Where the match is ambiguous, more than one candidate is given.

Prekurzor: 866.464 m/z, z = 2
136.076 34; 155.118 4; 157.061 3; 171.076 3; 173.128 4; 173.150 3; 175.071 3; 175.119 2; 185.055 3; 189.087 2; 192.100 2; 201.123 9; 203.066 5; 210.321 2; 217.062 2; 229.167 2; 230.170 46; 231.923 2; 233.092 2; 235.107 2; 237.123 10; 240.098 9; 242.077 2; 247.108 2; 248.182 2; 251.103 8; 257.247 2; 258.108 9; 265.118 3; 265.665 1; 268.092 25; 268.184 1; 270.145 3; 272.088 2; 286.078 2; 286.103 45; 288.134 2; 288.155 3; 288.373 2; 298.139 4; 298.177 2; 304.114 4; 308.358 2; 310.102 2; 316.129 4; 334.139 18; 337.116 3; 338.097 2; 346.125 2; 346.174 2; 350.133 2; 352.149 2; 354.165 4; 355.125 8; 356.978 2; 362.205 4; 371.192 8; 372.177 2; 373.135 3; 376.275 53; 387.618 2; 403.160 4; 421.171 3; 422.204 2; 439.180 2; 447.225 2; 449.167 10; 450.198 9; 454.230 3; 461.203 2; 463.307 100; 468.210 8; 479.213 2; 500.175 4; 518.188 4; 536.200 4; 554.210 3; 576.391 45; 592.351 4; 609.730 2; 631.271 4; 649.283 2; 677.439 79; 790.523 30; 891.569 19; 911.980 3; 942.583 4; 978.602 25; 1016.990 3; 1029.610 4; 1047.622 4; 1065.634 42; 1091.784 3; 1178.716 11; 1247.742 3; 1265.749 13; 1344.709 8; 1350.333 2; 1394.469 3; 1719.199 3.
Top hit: DSTYSLSSTLTLSK[+229.1629]
Conf.: 99%
Next best: none
Matched intensity: 75%
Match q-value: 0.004
Neutral mass: 1730.913 Da
Order not shown by the fragments: D1-S2
Peak labels: {"imm Y": 136.08, "int. ST-H2O": 171.08, "int. SL-CO": 173.13, "a2": 175.07, "b2-H2O": 185.06, "int. ST": 189.09, "int. SL": 201.12, "b2": 203.07, "intact tag": 230.17, "int. YS-H2O": 233.09, "int. TY-CO": 237.12, "int. TY-H2O": 247.11, "int. YS": 251.10, "int. TY": 265.12, "int. SLS-H2O": 270.15, "b3-H2O": 286.10, "int. SLS": 288.16, "b3": 304.11, "int. STY-H2O": 334.14, "int. STY": 352.15, "y1": 376.28, "int. STYS": 439.18, "b4-H2O": 449.17, "y2": 463.31, "b5-H2O": 536.20, "b5": 554.21, "y3": 576.39, "b6-H2O": 649.28, "y4": 677.44, "y5": 790.52, "y6": 891.57, "y7": 978.60, "y8-H2O": 1047.62, "y8": 1065.63, "y9": 1178.72, "y10-H2O": 1247.74, "y10": 1265.75}

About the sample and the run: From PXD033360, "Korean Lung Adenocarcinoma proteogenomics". Organism: Homo sapiens. Sample conditions: material: lung tissue; clinical group: never-smoker lung adenocarcinoma without EGFR or ALK alteration; extract: tryptic peptides, high-pH reversed-phase fraction, global proteome; fraction: 12. Proteins were cut into peptides with trypsin. Instrument and fragmentation method: Q Exactive, HCD.